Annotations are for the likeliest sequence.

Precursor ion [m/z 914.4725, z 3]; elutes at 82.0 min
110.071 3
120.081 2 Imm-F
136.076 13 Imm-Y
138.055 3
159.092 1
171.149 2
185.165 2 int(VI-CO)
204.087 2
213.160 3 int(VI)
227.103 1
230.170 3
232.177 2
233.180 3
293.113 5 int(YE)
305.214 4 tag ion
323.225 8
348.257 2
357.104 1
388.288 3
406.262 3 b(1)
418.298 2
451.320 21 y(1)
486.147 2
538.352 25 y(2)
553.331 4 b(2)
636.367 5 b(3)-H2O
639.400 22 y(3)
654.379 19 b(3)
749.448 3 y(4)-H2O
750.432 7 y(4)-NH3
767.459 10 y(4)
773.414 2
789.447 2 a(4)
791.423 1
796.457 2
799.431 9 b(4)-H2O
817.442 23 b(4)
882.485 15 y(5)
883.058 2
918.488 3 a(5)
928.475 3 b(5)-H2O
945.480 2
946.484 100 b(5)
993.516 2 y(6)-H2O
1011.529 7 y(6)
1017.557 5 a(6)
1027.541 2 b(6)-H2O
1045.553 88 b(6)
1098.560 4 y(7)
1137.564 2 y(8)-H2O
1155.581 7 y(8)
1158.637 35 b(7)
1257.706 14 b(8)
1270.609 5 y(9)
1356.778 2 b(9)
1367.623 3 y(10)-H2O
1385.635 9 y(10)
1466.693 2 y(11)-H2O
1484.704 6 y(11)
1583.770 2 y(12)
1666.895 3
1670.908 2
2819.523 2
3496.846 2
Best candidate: [+304.2071]-TFTYEVIVVDDGSEDQTSK[+304.2071] (confidence 0.99)
PTMs: a TMTpro tag on the N-terminus and a TMTpro tag on K19
Monoisotopic mass: 2740.3940 Da
Precursor mass error: +0.6 ppm
Matched intensity: 90%
Backbone bonds with an ion: 18 of 18
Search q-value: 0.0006
Precursor neutral mass: 2740.396 Da
Residues the ladder does not order: none

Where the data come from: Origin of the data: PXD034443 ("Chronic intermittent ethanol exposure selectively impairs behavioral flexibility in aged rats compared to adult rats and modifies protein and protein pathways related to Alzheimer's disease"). Sample organism: Rattus norvegicus. Experimental condition: material: hippocampus; time: aged (70 weeks old at start); tmt mix: ethanol gavage and water gavage rats; fraction: 19. Digested with trypsin. Instrument of acquisition: Q Exactive HF.